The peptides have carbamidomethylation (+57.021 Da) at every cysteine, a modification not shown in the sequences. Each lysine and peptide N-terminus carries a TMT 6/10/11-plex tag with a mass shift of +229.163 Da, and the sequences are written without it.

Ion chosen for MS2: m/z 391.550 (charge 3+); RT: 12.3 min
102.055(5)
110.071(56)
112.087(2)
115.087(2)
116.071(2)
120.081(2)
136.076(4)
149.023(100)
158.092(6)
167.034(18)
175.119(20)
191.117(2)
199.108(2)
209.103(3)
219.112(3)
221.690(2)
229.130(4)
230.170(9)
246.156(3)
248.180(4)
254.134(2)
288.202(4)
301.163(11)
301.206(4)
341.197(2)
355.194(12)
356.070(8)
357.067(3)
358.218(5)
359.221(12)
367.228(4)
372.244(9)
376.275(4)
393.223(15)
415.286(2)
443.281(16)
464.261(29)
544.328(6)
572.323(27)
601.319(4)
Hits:
1. AAAEHAFAR - very strong, 99%
Mods: only the fixed ones
Molecular formula: C49[13C]4H82N15[15N]O14
Monoisotopic mass: 1171.6301 Da
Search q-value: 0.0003
Source protein: Peptidase M48 Ste24p (E8L03_19925, A0ABX6NK60)
Location: 597-605
Neutral mass: 1171.628 Da
Ion assignments: 102.055 (E immonium); 110.071 (H immonium); 112.087 (R-NH3 immonium); 120.081 (F immonium); 158.092 (y1-NH3); 175.119 (y1); 191.117 (internal-AF-CO); 209.103 (internal-HA); 219.112 (internal-AF); 229.130 (y2-NH3); 230.170 (whole tag); 246.156 (y2); 301.163 (y5++); 301.206 (b1); 355.194 (b5++); 372.244 (b2); 393.223 (y3); 415.286 (a3); 443.281 (b3); 464.261 (y4); 544.328 (a4); 572.323 (b4); 601.319 (y5)

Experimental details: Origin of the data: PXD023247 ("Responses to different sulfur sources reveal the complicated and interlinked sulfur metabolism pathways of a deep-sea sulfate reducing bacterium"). Sample species: Oceanidesulfovibrio marinus. The sample: run type: fraction series; strain: CS1; material: cells. Proteolysis was carried out with trypsin. Instrument and fragmentation method: Q Exactive Plus, HCD.